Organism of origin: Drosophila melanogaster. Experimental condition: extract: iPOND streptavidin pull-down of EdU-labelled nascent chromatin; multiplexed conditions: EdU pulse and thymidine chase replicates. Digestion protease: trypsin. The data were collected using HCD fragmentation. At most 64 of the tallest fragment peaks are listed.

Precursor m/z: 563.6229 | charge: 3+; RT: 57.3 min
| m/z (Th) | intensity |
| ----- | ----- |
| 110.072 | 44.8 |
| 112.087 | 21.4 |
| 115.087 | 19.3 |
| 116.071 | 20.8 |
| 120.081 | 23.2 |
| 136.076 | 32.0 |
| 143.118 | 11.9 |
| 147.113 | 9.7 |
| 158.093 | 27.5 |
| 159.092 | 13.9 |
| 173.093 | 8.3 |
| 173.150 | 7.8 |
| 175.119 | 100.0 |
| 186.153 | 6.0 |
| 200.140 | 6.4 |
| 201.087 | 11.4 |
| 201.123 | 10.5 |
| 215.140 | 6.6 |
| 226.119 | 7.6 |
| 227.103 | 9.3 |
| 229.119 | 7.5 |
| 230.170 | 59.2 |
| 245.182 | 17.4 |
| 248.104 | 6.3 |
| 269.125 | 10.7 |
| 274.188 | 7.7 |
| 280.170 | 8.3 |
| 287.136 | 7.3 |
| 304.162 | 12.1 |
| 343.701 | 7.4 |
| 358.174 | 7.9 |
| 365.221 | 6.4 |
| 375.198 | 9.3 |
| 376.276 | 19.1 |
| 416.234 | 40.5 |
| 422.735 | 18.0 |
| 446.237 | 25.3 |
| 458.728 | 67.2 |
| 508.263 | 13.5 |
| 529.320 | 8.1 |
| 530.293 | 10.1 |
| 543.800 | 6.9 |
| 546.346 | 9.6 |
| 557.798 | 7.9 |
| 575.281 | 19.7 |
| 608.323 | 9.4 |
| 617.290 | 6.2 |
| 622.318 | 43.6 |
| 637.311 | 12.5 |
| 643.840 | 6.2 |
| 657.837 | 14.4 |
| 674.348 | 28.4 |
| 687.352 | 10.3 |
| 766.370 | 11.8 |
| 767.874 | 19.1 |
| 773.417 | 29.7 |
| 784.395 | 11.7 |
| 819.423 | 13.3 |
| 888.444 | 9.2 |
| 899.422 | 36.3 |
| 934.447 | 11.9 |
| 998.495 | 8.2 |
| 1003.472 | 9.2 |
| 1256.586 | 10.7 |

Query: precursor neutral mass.
(m/z − 1.00728) × 3 = 1687.847 Da.

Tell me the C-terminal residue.
R (arginine).

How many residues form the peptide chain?
Its length is 13 residues.

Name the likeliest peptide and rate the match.
(tmt)-WGGRDDVVEAAER
ID confidence: 0.99

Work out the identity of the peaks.
112.087 is immonium R-NH3, 158.093 is y1-NH3, 159.092 is immonium W, 173.093 is int(EA-CO), 175.119 is y1, 201.087 is int(EA), 201.123 is int(VE-CO), 229.119 is int(VE), 230.170 is whole tag, 287.136 is y2-NH3, 304.162 is y2, 343.701 is b4 2+, 358.174 is y3-NH3, 375.198 is y3, 446.237 is y4, 458.728 is b6 2+, 508.263 is b7 2+, 530.293 is b3, 557.798 is b8 2+, 575.281 is y5, 622.318 is b9 2+, 637.311 is y12 2+, 657.837 is b10 2+, 674.348 is y6, 773.417 is y7, 784.395 is b5-NH3, 888.444 is y8, 899.422 is b6-NH3, 998.495 is b7-NH3, 1003.472 is y9, 1256.586 is y12-NH3

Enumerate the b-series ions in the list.
b3, b4, b6, b7, b8, b9 and b10.

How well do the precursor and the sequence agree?
The deviation from the calculated m/z of 563.6233 is -0.7 ppm.

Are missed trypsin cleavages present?
1, C-terminal to R4.

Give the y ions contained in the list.
y1, y2, y3, y4, y5, y6, y7, y8, y9 and y12.